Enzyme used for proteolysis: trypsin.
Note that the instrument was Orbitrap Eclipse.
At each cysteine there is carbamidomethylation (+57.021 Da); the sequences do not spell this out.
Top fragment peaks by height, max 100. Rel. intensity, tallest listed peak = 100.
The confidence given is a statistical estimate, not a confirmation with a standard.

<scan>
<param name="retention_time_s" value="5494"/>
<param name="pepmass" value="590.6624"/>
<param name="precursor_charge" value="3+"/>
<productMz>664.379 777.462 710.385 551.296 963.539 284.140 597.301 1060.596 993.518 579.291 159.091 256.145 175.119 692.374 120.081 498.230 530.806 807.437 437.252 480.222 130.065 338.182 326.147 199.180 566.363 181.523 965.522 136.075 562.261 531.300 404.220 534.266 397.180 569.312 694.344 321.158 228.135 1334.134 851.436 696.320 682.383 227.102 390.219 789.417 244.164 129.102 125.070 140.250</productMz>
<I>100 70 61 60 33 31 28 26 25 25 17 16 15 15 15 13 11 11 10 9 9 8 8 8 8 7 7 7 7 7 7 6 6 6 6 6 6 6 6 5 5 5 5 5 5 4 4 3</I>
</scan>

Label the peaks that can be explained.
[(136.075, "immonium Y"), (159.091, "immonium W"), (175.119, "y1"), (228.135, "LN internal"), (256.145, "PW-CO internal"), (284.140, "PW internal"), (321.158, "y2-NH3"), (326.147, "b3"), (338.182, "y2"), (397.180, "b4"), (404.220, "b8^2+"), (437.252, "y3"), (480.222, "b5-H2O"), (498.230, "b5"), (530.806, "y8^2+"), (534.266, "y4-NH3"), (551.296, "y4"), (579.291, "b6-H2O"), (597.301, "b6"), (664.379, "y5"), (692.374, "b7-H2O"), (710.385, "b7"), (777.462, "y6"), (807.437, "b8"), (963.539, "y7"), (965.522, "a9"), (993.518, "b9"), (1060.596, "y8")]

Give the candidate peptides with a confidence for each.
* TSHATVLPWLLNVYR, 99%

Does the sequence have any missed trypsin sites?
No, none.

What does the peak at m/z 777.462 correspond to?
The ion y6 accounts for m/z 777.462: the last 6 residues (LLNVYR), charge 1+.

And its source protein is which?
N-acetylgalactosaminide beta-1,3-galactosyltransferase (TGME49_239752, S8FAQ9), residues 125 to 139.

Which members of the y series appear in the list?
y1, y2, y3, y4, y5, y6, y7 and y8.